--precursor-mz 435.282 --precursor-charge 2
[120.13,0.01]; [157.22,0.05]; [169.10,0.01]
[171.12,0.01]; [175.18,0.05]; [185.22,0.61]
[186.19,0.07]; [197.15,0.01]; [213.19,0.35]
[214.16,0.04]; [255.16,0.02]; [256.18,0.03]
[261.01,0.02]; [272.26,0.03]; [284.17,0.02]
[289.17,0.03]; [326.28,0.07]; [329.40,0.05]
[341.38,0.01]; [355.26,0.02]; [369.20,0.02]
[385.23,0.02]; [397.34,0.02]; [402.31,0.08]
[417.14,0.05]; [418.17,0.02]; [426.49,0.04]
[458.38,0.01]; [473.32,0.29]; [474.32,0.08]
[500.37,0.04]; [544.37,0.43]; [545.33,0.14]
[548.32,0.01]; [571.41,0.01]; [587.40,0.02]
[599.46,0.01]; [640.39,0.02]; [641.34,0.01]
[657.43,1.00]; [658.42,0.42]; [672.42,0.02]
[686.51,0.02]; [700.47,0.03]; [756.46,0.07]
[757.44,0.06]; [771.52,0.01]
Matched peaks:
157.22	y1-H2O
175.18	y1
185.22	a2
213.19	b2
272.26	y2-NH3
289.17	y2
326.28	b3
329.40	y6++
397.34	b4
402.31	y3
426.49	parent-H2O++
473.32	y4
474.32	y4 M+1
544.37	y5
545.33	y5 M+1
657.43	y6
658.42	y6 M+1
756.46	y7
What it could be:
1. LVLAALNR	0.99
Calculated mass: 868.5494 Da; Cleavages seen: 7 of 7; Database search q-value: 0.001; Protein: Leucine-rich repeat serine/threonine-protein kinase 2 (LRRK2, Q5S007); Protein positions: 545-552; Organism: Homo sapiens; Measured neutral mass: 868.549 Da

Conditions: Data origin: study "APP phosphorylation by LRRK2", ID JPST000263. Species: Homo sapiens. Sample conditions: material: recombinant APP751 protein, in vitro kinase reaction; treatment: LRRK2 wild-type full-length kinase assay; extract: in-gel digest (SDS-PAGE). For digestion, trypsin was used. MS used: Orbitrap Fusion. Low-resolution MS/MS; allow 0.5 m/z on fragment masses.